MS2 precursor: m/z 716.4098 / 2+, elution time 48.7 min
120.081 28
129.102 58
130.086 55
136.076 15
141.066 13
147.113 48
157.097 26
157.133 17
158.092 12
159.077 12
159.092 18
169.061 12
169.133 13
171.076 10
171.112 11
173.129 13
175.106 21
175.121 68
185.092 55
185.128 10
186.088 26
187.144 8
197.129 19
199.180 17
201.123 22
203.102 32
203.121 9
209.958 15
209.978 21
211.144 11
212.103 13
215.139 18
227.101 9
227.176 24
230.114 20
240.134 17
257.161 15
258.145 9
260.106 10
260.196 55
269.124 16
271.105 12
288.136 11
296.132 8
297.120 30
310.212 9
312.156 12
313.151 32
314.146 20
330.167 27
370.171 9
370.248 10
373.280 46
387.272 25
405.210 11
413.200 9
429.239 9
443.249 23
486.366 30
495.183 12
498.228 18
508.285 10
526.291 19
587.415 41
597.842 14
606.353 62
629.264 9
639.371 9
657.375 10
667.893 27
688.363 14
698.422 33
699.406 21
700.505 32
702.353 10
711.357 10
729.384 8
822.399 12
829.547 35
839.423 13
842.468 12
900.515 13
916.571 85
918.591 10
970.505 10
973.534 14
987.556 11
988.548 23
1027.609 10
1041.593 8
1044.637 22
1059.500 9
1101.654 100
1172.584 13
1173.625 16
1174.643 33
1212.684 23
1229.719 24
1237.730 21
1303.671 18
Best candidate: TTQGQSELTLLLK
Assignment confidence: confident, 99%
Close rivals: -
Explained intensity: 45%; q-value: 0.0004; Organism: Homo sapiens; Measured neutral mass: 1430.805 Da
Annotation:
y1+	147.113
y2+	260.196
y3+	373.280
y4+	486.366
y5+	587.415
y6+	700.505
y7+	829.547
y8+	916.571
y9+	1044.637
y10+	1101.654
y11+	1229.719
b2+	203.102
y1-H2O+	129.102
y1-NH3+	130.086
y9-NH3+	1027.609
y11-NH3+	1212.684
y11-H2O++	606.353
y12-NH3++	657.375
b2-H2O+	185.092
b3-H2O+	313.151
b4-H2O+	370.171
b5-H2O+	498.228
a2+	175.106
int(SEL-H2O)	312.156
int(QGQ)	314.146
int(SEL)	330.167

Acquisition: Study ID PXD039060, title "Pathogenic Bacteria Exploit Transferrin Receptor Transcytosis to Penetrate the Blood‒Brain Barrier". The specimen is from Homo sapiens. Recorded for this sample: strain: HBMEC (human brain microvascular endothelial cells). Cleavage enzyme: trypsin. Fragmentation by HCD; spectra measured on Q Exactive HF.